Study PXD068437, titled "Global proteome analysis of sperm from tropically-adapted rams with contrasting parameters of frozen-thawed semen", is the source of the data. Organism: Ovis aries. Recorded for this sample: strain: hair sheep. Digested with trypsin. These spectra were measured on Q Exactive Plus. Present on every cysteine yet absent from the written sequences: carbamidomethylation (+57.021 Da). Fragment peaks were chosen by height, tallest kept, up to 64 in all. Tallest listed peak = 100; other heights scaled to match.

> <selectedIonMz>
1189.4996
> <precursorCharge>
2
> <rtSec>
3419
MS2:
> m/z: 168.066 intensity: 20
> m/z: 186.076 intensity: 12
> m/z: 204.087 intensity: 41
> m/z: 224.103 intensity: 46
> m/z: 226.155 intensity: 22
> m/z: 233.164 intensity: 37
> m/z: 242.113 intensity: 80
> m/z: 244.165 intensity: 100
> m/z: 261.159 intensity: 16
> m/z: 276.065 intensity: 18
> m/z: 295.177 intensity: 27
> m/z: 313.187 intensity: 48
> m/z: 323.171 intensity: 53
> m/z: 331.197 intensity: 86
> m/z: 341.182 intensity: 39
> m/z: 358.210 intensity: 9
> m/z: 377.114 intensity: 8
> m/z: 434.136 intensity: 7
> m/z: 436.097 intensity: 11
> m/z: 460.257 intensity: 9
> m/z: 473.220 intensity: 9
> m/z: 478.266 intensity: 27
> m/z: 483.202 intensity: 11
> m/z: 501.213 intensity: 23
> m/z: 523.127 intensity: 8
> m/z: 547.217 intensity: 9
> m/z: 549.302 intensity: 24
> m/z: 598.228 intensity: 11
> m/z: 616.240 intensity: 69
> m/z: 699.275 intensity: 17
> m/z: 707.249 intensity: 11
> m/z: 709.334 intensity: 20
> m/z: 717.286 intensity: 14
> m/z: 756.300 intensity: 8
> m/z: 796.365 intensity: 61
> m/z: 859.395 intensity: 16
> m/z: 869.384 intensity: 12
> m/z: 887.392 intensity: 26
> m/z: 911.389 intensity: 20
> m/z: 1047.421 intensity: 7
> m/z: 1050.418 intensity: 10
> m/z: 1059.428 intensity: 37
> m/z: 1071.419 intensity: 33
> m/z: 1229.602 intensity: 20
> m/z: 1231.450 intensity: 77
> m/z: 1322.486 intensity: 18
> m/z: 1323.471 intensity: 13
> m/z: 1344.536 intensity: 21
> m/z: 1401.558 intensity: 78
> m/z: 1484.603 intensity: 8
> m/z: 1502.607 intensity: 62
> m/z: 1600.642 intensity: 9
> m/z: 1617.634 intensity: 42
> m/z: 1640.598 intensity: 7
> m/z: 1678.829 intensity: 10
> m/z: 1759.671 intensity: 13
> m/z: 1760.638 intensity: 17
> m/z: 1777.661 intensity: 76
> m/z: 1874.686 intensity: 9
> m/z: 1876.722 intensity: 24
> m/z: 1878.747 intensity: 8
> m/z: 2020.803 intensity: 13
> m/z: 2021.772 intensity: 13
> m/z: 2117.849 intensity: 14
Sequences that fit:
#1 FLPGSVCDTGLCCDSCAFSPK 99%
Elemental formula: C99H152N26O34S4 | Error: -0.0 ppm | Matched intensity: 75% | Backbone bonds with an ion: 17 of 20 | Stretches of unproven order: F1-L2, G4-S5, P20-K21
Marked peaks: [(244.165, "y2"), (331.197, "y3"), (242.113, "int. PGS"), (1401.558, "y12"), (1231.450, "y10"), (1777.661, "y15"), (616.240, "int. PGSVCD"), (1502.607, "y13"), (796.365, "y7"), (313.187, "y3-18"), (224.103, "int. PGS-18"), (1617.634, "y14"), (341.182, "int. PGSV"), (233.164, "a2"), (1059.428, "y19^2"), (1071.419, "y9"), (478.266, "y4"), (549.302, "y5"), (1876.722, "y16"), (501.213, "int. PGSVC"), (226.155, "y2-18"), (1344.536, "y11"), (911.389, "y8"), (709.334, "y6"), (276.065, "int. CD"), (1760.638, "y15-17"), (261.159, "b2"), (2117.849, "y19"), (2020.803, "y18"), (436.097, "int. CCD"), (1050.418, "y19-18^2"), (358.210, "b3"), (460.257, "y4-18"), (377.114, "int. CDT"), (1484.603, "y13-18"), (523.127, "int. CCDS"), (434.136, "int. CDTG")]